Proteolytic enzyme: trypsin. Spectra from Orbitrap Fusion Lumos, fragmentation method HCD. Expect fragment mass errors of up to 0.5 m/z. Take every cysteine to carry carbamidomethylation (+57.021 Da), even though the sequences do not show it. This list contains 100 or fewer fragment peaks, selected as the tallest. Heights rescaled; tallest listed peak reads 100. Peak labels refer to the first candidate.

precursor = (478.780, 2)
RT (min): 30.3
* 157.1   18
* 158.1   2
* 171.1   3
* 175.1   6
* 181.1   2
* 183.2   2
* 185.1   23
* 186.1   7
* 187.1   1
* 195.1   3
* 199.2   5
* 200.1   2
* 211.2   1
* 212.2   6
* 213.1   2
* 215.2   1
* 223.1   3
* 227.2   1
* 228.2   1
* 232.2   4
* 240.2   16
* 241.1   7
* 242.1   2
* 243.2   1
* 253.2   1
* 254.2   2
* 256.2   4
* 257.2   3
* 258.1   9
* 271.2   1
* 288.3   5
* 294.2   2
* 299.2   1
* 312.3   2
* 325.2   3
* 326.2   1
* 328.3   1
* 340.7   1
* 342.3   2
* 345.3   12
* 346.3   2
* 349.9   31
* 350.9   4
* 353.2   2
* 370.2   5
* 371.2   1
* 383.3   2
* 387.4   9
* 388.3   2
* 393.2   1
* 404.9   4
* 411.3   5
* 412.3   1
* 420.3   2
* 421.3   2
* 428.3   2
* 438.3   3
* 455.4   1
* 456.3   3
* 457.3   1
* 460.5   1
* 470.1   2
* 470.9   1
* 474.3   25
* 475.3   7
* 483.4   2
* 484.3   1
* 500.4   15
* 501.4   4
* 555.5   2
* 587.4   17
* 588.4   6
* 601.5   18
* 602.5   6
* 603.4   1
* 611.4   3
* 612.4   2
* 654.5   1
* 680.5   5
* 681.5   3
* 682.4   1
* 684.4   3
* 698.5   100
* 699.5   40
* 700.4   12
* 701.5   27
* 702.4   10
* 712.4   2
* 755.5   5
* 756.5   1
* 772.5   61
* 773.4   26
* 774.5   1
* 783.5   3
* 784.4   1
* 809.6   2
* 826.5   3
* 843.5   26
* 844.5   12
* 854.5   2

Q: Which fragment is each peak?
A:
mz,ion
157.1,y1-H2O or a2
175.1,y1
185.1,b2
232.2,y2
256.2,b3
294.2,y5++
345.3,y3
370.2,b4
371.2,b4 M+1
456.3,y4-H2O
474.3,y4
475.3,y4 M+1
587.4,y5
588.4,y5 M+1
684.4,y6-NH3
701.5,y6
702.4,y6 M+1
755.5,y7-NH3
756.5,y7-NH3 M+1
772.5,y7
773.4,y7 M+1
826.5,y8-NH3
843.5,y8
844.5,y8 M+1

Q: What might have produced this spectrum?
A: LAANIELGR
Confidence: 99%

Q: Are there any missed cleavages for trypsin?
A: None.